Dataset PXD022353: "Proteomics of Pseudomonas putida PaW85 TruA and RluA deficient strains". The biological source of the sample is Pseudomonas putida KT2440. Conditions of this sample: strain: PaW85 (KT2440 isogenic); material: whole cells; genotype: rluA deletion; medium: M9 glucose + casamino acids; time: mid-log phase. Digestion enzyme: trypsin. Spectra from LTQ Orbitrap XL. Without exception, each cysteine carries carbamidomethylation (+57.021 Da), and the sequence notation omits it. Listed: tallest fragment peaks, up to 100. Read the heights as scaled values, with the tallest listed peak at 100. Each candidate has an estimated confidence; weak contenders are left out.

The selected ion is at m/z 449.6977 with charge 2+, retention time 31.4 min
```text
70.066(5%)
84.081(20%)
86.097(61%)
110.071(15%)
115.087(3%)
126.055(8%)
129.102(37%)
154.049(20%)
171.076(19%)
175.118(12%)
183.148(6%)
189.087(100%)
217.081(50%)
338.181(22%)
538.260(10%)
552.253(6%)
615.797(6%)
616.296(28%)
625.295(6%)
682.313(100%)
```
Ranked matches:
- SEGSAEYR	0.99
Precursor error: -2.2 ppm
Share of listed intensity explained: 56%
Bond coverage: 5 of 7
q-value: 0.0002
Species: Pseudomonas putida
Observed mass: 897.381 Da
Residues the ladder does not order: S1-E2, A5-E6
Interpreted peaks: 175.118 y1 | 189.087 a2 | 217.081 b2 | 338.181 y2 | 538.260 y4 | 625.295 y5 | 682.313 y6